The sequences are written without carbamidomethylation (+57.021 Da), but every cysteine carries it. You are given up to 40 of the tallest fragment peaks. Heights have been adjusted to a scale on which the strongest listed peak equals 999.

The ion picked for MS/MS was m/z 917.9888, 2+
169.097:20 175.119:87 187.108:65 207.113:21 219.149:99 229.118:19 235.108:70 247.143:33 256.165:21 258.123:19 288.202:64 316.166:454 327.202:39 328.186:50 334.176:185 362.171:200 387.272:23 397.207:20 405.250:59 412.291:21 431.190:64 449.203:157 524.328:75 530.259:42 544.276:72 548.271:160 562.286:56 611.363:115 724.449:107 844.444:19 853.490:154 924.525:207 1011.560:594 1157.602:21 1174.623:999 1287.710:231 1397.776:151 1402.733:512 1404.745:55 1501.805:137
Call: VSFVDIYSAELSHVIR
Confidence: 99%
Modified residues: none
Explained intensity: 89%
From protein: UDP-N-acetyl-D-mannosamine dehydrogenase (NVIE_007590, A0A060HHE4)
Interpreted peaks: 175.119 -> y1, 288.202 -> y2, 387.272 -> y3, 524.328 -> y4, 611.363 -> y5, 724.449 -> y6, 853.490 -> y7, 924.525 -> y8, 1011.560 -> y9, 1174.623 -> y10, 1287.710 -> y11, 1402.733 -> y12, 1501.805 -> y13, 187.108 -> b2, 334.176 -> b3, 548.271 -> b5, 1157.602 -> y10-17, 169.097 -> b2-18, 316.166 -> b3-18, 530.259 -> b5-18, 207.113 -> internal SF-28, 219.149 -> internal FV-28, 229.118 -> internal DI, 235.108 -> internal SF, 247.143 -> internal FV, 328.186 -> internal VDI, 362.171 -> internal FVD, 449.203 -> internal SFVD

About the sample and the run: Source organism: Nitrososphaera viennensis EN76. Conditions of this sample: strain: EN76; material: cells; treatment: copper limitation (TETA chelator); time: 13 days; extract: TRIzol protein extract. The peptides result from digestion with trypsin. Recorded on Q Exactive Plus. Multiply charged fragments may be listed at their singly charged m/z, since the data were charge-deconvoluted.